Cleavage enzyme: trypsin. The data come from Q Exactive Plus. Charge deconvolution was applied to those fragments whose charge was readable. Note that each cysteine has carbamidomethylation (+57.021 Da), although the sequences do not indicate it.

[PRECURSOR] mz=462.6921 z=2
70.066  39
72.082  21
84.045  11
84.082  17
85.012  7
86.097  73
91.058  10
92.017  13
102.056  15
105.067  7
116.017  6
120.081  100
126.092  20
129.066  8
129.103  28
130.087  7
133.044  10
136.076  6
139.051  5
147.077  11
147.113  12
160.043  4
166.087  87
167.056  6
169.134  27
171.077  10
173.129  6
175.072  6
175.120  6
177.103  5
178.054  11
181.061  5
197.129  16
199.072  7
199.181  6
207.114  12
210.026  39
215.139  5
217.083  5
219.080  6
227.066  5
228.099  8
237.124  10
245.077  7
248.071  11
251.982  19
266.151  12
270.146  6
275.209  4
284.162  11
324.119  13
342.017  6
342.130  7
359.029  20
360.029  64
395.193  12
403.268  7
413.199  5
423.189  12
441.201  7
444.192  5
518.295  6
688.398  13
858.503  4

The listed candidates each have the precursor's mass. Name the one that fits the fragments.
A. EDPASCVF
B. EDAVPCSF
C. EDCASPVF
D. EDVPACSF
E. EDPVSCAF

EDPVSCAF, option E. Counting the matched b and y ions gives 3 for A, 2 for B, 2 for C, 3 for D and 5 for E.

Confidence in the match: 95%
Fragment assignments: 166.087 (y1 +F); 237.124 (y2 +A); 245.077 (b2 +ED); 342.130 (b3 +P); 441.201 (b4 +V); 227.066 (b2-H2O); 324.119 (b3-H2O); 423.189 (b4-H2O); 102.056 (a1); 217.083 (a2); 266.151 (internal-PVS-H2O); 284.162 (internal-PVS); 444.192 (internal-PVSC); 70.066 (immonium P); 72.082 (immonium V); 84.045 (immonium E-H2O); 120.081 (immonium F); 133.044 (immonium C(cam))